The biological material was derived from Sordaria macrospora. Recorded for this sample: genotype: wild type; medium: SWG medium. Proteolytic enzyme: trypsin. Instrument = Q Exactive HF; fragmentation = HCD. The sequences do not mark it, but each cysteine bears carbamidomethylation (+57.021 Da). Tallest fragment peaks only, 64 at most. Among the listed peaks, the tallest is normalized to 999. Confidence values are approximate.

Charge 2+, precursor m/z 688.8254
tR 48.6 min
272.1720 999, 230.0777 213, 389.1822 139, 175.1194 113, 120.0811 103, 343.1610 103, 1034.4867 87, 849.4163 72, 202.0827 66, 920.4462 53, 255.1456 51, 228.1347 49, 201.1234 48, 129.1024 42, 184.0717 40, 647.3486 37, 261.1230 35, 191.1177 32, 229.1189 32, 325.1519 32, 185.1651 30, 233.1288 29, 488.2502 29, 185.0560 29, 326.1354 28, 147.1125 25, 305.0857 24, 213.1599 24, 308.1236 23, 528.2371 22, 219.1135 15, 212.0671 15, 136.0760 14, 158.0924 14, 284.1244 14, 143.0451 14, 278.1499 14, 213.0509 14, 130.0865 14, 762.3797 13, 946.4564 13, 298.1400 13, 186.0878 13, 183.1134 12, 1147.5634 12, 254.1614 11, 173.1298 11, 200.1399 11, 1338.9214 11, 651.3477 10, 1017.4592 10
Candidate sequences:
- NDLNASDLFDPR (99%)
Error: -0.4 ppm
Backbone bonds with an ion: 8 of 11
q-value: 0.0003
Organism: Sordaria macrospora
Observed mass: 1375.636 Da
Order taken from the database: N1-D2, L8-D10
Identified fragments:
272.1720 999 [y2], 230.0777 213 [b2], 389.1822 139 [unassigned], 175.1194 113 [y1], 120.0811 103 [imm F], 343.1610 103 [b3], 1034.4867 87 [y9], 849.4163 72 [y7], 202.0827 66 [a2], 920.4462 53 [y8], 255.1456 51 [y2-NH3], 228.1347 49 [int(LN)], 201.1234 48 [int(DL-CO)], 129.1024 42 [unassigned], 184.0717 40 [unassigned], 647.3486 37 [y5], 261.1230 35 [unassigned], 191.1177 32 [unassigned], 229.1189 32 [int(DL)], 325.1519 32 [b3-H2O], 185.1651 30 [unassigned], 233.1288 29 [unassigned], 488.2502 29 [unassigned], 185.0560 29 [unassigned], 326.1354 28 [b3-NH3], 147.1125 25 [unassigned], 305.0857 24 [unassigned], 213.1599 24 [unassigned], 308.1236 23 [unassigned], 528.2371 22 [b5], 219.1135 15 [unassigned], 212.0671 15 [b2-H2O], 136.0760 14 [unassigned], 158.0924 14 [y1-NH3], 284.1244 14 [unassigned], 143.0451 14 [unassigned], 278.1499 14 [unassigned], 213.0509 14 [b2-NH3], 130.0865 14 [unassigned], 762.3797 13 [y6], 946.4564 13 [unassigned], 298.1400 13 [unassigned], 186.0878 13 [int(NA)], 183.1134 12 [unassigned], 1147.5634 12 [y10], 254.1614 11 [y2-H2O], 173.1298 11 [unassigned], 200.1399 11 [int(LN-CO)], 1338.9214 11 [unassigned], 651.3477 10 [unassigned], 1017.4592 10 [y9-NH3]